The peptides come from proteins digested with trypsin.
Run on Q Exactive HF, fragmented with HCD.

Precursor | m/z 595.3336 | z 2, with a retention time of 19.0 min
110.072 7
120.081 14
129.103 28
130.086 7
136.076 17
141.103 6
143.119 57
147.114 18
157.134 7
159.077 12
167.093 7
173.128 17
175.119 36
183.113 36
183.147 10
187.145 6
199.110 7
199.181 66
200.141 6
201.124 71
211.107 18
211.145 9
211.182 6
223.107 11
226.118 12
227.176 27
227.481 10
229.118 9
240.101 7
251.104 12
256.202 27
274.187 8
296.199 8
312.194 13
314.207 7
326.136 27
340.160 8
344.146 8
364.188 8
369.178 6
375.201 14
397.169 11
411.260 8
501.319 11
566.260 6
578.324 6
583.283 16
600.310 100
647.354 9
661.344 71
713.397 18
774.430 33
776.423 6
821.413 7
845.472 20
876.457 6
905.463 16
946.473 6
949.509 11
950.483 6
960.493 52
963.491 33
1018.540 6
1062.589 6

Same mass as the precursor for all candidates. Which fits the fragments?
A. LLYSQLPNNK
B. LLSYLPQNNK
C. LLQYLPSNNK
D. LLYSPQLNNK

It is B, LLSYLPQNNK.

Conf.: 99%
Peak assignments: 129.103: y(1)-H2O, 130.086: y(1)-NH3, 136.076: Imm-Y, 147.114: y(1), 199.181: a(2), 227.176: b(2), 296.199: b(3)-H2O, 314.207: b(3), 340.160: internal PQN, 364.188: internal LSY, 375.201: y(3), 583.283: y(5)-NH3, 600.310: y(5), 713.397: y(6), 876.457: y(7), 946.473: y(8)-NH3, 963.491: y(8)
Probably mixed in: EVDAIC[+57.0215]QVVR (2+), giving 175.119: y(1), 229.118: b(2), 274.187: y(2), 344.146: b(3), 661.344: y(5), 774.430: y(6), 845.472: y(7), 960.493: y(8)